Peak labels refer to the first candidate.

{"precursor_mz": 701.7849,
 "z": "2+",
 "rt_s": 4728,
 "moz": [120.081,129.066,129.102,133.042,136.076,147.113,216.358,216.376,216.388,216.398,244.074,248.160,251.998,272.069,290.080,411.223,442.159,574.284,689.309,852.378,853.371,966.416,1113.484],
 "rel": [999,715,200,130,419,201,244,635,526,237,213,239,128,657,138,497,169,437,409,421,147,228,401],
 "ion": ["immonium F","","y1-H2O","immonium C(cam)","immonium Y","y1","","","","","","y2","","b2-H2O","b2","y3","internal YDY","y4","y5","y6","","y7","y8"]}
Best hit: EC(+57.02)FNYDYYTK (0.99)
Molecular formula: C64H83N13O21S
Calculated monoisotopic mass: 1401.5547 Da
Error: +0.4 ppm
Bond coverage: 8 of 9
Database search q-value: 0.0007
Residues the ladder does not order: E1-C2

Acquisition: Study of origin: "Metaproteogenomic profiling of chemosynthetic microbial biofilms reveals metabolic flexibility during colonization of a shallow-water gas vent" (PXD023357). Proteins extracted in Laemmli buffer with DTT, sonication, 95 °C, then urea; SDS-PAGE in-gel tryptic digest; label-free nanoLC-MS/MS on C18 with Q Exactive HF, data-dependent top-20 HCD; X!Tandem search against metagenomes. The sample: organism: microbial mat metagenome (Epsilon- and Gammaproteobacteria); material: filamentous microbial biofilm; setting: shallow-water marine gas vent, about 3 m depth; extract: total protein, Laemmli buffer and urea, in-gel trypsin digest; method: label-free nanoLC-MS/MS, C18, Q Exactive HF, data-dependent acquisition. Protease used: trypsin.